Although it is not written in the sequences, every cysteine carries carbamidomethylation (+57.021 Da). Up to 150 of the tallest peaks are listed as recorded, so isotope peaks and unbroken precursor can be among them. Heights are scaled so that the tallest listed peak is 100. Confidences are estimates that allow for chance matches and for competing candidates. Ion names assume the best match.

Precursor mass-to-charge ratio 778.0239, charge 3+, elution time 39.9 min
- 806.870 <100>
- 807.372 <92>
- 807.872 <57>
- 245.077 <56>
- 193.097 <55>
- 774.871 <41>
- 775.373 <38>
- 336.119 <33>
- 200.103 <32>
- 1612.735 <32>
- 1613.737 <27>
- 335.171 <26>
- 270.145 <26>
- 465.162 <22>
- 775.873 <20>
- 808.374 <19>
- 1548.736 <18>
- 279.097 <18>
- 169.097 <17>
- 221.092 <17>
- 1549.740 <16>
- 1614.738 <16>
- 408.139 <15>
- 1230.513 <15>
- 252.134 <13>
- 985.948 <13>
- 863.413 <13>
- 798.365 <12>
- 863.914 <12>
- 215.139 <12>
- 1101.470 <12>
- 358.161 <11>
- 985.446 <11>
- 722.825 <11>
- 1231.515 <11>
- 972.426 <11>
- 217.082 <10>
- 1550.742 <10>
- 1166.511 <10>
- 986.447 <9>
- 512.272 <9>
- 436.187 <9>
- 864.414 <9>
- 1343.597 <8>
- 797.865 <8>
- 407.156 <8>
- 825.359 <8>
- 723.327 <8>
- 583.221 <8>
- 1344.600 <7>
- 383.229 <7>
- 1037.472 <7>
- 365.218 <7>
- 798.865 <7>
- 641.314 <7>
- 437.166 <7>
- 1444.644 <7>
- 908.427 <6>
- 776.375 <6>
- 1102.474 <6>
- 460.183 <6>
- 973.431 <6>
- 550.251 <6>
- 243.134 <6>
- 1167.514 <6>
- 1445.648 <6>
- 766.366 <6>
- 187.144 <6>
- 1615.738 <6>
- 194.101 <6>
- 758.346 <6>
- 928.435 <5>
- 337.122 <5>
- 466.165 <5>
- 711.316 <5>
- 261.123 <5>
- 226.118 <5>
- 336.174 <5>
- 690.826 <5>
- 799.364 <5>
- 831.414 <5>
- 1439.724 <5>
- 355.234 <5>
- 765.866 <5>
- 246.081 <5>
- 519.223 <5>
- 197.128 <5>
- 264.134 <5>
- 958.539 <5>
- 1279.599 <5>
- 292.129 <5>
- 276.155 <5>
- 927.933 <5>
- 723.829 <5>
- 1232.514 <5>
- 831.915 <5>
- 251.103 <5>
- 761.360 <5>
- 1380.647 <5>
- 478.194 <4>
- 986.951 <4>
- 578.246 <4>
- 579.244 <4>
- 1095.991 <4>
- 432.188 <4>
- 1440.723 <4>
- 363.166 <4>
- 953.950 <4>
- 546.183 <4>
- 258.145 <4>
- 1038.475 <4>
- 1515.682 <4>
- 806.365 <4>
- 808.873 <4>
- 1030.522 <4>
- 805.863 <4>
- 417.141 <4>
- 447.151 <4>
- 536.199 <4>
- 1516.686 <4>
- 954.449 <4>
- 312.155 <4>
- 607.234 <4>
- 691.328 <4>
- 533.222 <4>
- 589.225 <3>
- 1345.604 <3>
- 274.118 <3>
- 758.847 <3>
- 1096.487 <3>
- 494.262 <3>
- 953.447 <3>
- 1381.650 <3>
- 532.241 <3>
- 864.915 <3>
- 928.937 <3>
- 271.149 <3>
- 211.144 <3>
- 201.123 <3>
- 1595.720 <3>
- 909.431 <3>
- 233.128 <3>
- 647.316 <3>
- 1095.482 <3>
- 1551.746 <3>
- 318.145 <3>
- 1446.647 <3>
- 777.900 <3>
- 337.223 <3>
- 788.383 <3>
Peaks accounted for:
276.155,y2 +EK
436.187,y3 +C
583.221,y4 +M[Oxidation]
1101.470,y8
1230.513,y9 +E
1343.597,y10 +L
1444.644,y11 +T
722.825,y11++
1515.682,y12 +A
758.346,y12++
1612.735,y13 +P
806.870,y13++
863.413,y14++ +I
927.933,y15++ +E
985.446,y16++ +N[Deamidated]
1095.482,y18++ +GY
200.103,b3 +AAG
363.166,b4 +Y
478.194,b5 +N[Deamidated]
607.234,b6 +E
258.145,y2-H2O
519.223,y4-CH4SO
1037.472,y8-CH4SO
1166.511,y9-CH4SO
1279.599,y10-CH4SO
1380.647,y11-CH4SO
690.826,y11-CH4SO++
1548.736,y13-CH4SO
1595.720,y13-NH3
774.871,y13-CH4SO++
797.865,y13-H2O++
798.365,y13-NH3++
831.414,y14-CH4SO++
953.447,y16-CH4SO++
460.183,b5-H2O
589.225,b6-H2O
972.426,b10-NH3
335.171,a4
579.244,a6
252.134,int(PAT-H2O)
270.145,int(PAT)
292.129,int(AGY)
336.119,int(GYN[Deamidated])
358.161,int(N[Deamidated]EI)
383.229,int(IPAT)
407.156,int(AGYN[Deamidated])
408.139,int(YN[Deamidated]E)
465.162,int(GYN[Deamidated]E)
512.272,int(PATLE)
271.149,int(PAT) isotope
336.174,a4 isotope
337.122,int(GYN[Deamidated]) isotope
466.165,int(GYN[Deamidated]E) isotope
691.328,y11-CH4SO++ isotope
723.327,y11++ isotope
723.829,y11++ 2nd isotope
758.847,y12++ isotope
775.373,y13-CH4SO++ isotope
775.873,y13-CH4SO++ 2nd isotope
776.375,y13-CH4SO++ 3rd isotope
798.865,y13-NH3++ isotope
799.364,y13-NH3++ 2nd isotope
807.372,y13++ isotope
807.872,y13++ 2nd isotope
808.374,y13++ 3rd isotope
831.915,y14-CH4SO++ isotope
863.914,y14++ isotope
864.414,y14++ 2nd isotope
864.915,y14++ 3rd isotope
928.435,y15++ isotope
928.937,y15++ 2nd isotope
953.950,y16-CH4SO++ isotope
954.449,y16-CH4SO++ 2nd isotope
973.431,b10-NH3 isotope
985.948,y16++ isotope
986.447,y16++ 2nd isotope
986.951,y16++ 3rd isotope
1038.475,y8-CH4SO isotope
1095.991,y18++ isotope
1096.487,y18++ 2nd isotope
1102.474,y8 isotope
1167.514,y9-CH4SO isotope
1231.515,y9 isotope
1232.514,y9 2nd isotope
1344.600,y10 isotope
1345.604,y10 2nd isotope
1381.650,y11-CH4SO isotope
1445.648,y11 isotope
1446.647,y11 2nd isotope
1516.686,y12 isotope
1549.740,y13-CH4SO isotope
1550.742,y13-CH4SO 2nd isotope
1551.746,y13-CH4SO 3rd isotope
1613.737,y13 isotope
1614.738,y13 2nd isotope
1615.738,y13 3rd isotope
Sequences that fit:
1. AAGYN[Deamidated]EIPATLEKFNEM[Oxidation]CEK [very high]
Mods: deamidation on N5 and oxidation on M17
Theoretical neutral mass: 2331.0399 Da
Precursor error: +4.3 ppm
Share of listed intensity explained: 74%
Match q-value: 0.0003
Residues whose order the peaks leave open: K13-E16, E19-K20

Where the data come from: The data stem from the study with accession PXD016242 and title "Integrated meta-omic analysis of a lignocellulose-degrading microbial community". Sample details: organism: SEM1b microbial consortium (Ruminiclostridium thermocellum, Coprothermobacter proteolyticus, Methanothermobacter thermautotrophicus and others); material: cells from culture; medium: spruce cellulose medium; time: 23 h. The digest was prepared with trypsin. MS/MS on Q Exactive, fragmentation by HCD.